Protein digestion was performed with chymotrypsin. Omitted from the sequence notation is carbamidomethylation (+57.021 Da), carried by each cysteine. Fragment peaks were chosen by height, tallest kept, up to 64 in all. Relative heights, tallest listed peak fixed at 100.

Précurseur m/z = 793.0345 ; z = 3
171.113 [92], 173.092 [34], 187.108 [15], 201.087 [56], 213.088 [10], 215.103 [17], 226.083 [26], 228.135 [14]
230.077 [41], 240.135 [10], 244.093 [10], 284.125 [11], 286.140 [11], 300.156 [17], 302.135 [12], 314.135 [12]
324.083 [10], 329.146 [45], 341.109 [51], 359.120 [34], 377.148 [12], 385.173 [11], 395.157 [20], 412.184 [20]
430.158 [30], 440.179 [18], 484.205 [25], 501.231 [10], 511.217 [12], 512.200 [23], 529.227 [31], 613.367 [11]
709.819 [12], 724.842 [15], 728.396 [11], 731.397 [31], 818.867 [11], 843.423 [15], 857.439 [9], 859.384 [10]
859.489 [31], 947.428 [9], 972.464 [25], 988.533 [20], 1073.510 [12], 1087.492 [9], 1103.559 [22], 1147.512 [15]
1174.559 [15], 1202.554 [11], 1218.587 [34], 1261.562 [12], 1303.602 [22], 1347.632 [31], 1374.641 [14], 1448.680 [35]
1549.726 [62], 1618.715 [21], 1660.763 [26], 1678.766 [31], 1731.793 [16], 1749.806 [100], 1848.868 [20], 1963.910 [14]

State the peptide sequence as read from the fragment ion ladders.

For precursor m/z 793.0345 and charge 3+: neutral mass 2376.082 Da.

y ladder (C-terminus first), start = water + proton (19.018):
y 731.397: +712.379 = residues not identified by this step
y 859.489: +128.092 = K
y 988.533: +129.044 = E
y 1103.559: +115.026 = D
y 1218.587: +115.028 = D
y 1347.632: +129.045 = E
y 1448.680: +101.048 = T
y 1549.726: +101.046 = T
y 1678.766: +129.040 = E
y 1749.806: +71.040 = A
y 1848.868: +99.062 = V
y 1963.910: +115.042 = D
Between the last y ion and the whole peptide (MH+): 413.18 = residues not identified by this step

Take a proton (1.007) as the start and read the b series from the N-terminus:
b2 171.113: +170.106 = a gap consistent with A + V, or G + L/I
b3 300.156: +129.043 = E
b5 529.227: +229.071 = a gap consistent with D + N

b 300.156 plus y 1963.910 differs from the neutral mass plus two protons by 114.03 = N

Together the steps give [170.106]ENDVAETTEDDEK[712.379], with each open stretch written as its mass.

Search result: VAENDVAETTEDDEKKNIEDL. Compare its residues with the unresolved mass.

170.106 Da is VA, whose residues add up to 170.106.
712.379 Da is KNIEDL, whose residues add up to 712.376.
The whole peptide comes to 2376.082 Da, against 2376.082 measured.

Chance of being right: 0.99
Fragment ions:
y6: 731.397
y7: 859.489
y8: 988.533
y9: 1103.559
y10: 1218.587
y11: 1347.632
y12: 1448.680
y12++: 724.842
y13: 1549.726
y14: 1678.766
y15: 1749.806
y16: 1848.868
y17: 1963.910
b2: 171.113
b3: 300.156
b5: 529.227
y14-H2O: 1660.763
y15-H2O: 1731.793
b5-H2O: 511.217
b5-NH3: 512.200
a5: 501.231
int(AE-CO): 173.092
int(DV-CO): 187.108
int(AE): 201.087
int(DV): 215.103
int(EN-H2O): 226.083
int(NI): 228.135
int(ND): 230.077
int(EN): 244.093
int(AET-H2O): 284.125
int(DVA): 286.140
int(AET): 302.135
int(NDV): 329.146
int(END-H2O): 341.109
int(END): 359.120
int(AEND): 430.158